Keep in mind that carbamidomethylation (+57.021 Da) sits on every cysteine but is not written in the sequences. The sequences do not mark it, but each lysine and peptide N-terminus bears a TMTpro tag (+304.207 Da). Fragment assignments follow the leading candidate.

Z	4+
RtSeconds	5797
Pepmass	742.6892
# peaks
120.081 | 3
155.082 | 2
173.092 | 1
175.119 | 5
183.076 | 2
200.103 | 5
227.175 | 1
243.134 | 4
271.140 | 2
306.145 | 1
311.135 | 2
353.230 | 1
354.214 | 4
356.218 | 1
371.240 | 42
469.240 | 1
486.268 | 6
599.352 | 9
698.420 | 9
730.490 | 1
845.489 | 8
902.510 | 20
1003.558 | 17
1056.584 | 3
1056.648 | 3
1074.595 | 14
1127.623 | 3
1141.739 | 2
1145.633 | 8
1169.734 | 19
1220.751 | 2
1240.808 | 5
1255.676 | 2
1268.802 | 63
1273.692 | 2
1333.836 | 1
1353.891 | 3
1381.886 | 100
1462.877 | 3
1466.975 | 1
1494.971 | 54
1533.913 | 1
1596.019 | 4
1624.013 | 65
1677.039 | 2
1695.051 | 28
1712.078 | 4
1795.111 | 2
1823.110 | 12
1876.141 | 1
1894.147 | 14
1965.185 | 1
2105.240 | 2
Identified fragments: 175.119 -> y(1) +R, 371.240 -> y(3) +PV, 486.268 -> y(4) +D, 599.352 -> y(5) +I, 698.420 -> y(6) +V, 845.489 -> y(7) +F, 902.510 -> y(8) +G, 1003.558 -> y(9) +T, 1074.595 -> y(10) +A, 1145.633 -> y(11) +A, 1273.692 -> y(12) +Q, 730.490 -> b(4), 1056.648 -> b(8), 1169.734 -> b(9) +L, 1268.802 -> b(10) +V, 1381.886 -> b(11) +L, 1494.971 -> b(12) +L, 1624.013 -> b(13) +E, 1695.051 -> b(14) +A, 1823.110 -> b(15) +Q, 1894.147 -> b(16) +A, 1965.185 -> b(17) +A, 353.230 -> y(3)-H2O, 354.214 -> y(3)-NH3, 469.240 -> y(4)-NH3, 1056.584 -> y(10)-H2O, 1127.623 -> y(11)-H2O, 1255.676 -> y(12)-H2O, 1677.039 -> b(14)-H2O, 1876.141 -> b(16)-H2O, 2105.240 -> b(19)-H2O, 1141.739 -> a(9), 1240.808 -> a(10), 1353.891 -> a(11), 1466.975 -> a(12), 1596.019 -> a(13), 1795.111 -> a(15), 155.082 -> int(PG), 173.092 -> int(TA), 200.103 -> int(AQ), 227.175 -> int(LL), 243.134 -> int(LE), 271.140 -> int(AQA), 306.145 -> int(TGF), 356.218 -> int(LLE), 120.081 -> F immonium
Possible peptides:
  GVLRPGTALVLLEAQAATGFVIDPVR [99%]
Mods: only the fixed ones
Molecular formula: C129[13C]7H228N34[15N]2O37
Precursor error: +1.2 ppm
Matched intensity: 97%
Backbone bonds with an ion: 18 of 25
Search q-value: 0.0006
Observed mass: 2966.728 Da
Order taken from the database: G1-R4, P5-A8, P24-V25

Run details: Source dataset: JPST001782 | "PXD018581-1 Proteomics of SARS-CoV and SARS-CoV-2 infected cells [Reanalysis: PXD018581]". Proteolysis: trypsin. The spectra were recorded on Q Exactive HF-X.